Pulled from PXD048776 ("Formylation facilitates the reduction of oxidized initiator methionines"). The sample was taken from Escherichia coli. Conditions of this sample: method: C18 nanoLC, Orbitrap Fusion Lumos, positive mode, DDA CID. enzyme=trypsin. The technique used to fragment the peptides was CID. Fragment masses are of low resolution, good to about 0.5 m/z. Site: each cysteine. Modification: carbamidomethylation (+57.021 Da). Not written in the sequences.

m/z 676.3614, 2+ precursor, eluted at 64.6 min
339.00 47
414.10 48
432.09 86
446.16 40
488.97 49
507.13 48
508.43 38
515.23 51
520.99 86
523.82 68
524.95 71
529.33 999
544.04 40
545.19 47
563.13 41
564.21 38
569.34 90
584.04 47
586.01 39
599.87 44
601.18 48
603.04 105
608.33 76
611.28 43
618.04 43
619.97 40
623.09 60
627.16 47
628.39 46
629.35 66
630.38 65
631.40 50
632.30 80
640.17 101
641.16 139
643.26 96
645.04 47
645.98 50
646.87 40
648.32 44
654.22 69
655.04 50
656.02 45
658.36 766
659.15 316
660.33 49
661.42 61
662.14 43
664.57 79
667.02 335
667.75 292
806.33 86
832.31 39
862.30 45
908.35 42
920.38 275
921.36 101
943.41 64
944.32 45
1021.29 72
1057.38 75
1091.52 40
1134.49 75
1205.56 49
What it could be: {"FFHNYQALLAK": "almost certain"}
Modifications: none
Monoisotopic mass: 1350.7085 Da
Explained intensity: 39%
Protein match: Malate synthase A (aceB, P08997)
Residues: 195-205
Taxon: Escherichia coli
Neutral mass: 1350.708 Da
Residues the ladder does not order: none
Peaks accounted for:
339.00 47 ?
414.10 48 b3-H2O
432.09 86 b3
446.16 40 ?
488.97 49 ?
507.13 48 ?
508.43 38 ?
515.23 51 y5
520.99 86 ?
523.82 68 ?
524.95 71 ?
529.33 999 y9++
544.04 40 ?
545.19 47 ?
563.13 41 ?
564.21 38 ?
569.34 90 ?
584.04 47 ?
586.01 39 ?
599.87 44 ?
601.18 48 ?
603.04 105 y10++ or b10++
608.33 76 ?
611.28 43 ?
618.04 43 ?
619.97 40 ?
623.09 60 ?
627.16 47 ?
628.39 46 ?
629.35 66 ?
630.38 65 ?
631.40 50 ?
632.30 80 ?
640.17 101 ?
641.16 139 ?
643.26 96 y6
645.04 47 ?
645.98 50 ?
646.87 40 ?
648.32 44 ?
654.22 69 ?
655.04 50 ?
656.02 45 ?
658.36 766 ?
659.15 316 ?
660.33 49 ?
661.42 61 ?
662.14 43 ?
664.57 79 ?
667.02 335 p-H2O++
667.75 292 ?
806.33 86 y7
832.31 39 ?
862.30 45 ?
908.35 42 b7
920.38 275 y8
921.36 101 y8 M+1
943.41 64 ?
944.32 45 ?
1021.29 72 b8
1057.38 75 y9
1091.52 40 ?
1134.49 75 b9
1205.56 49 b10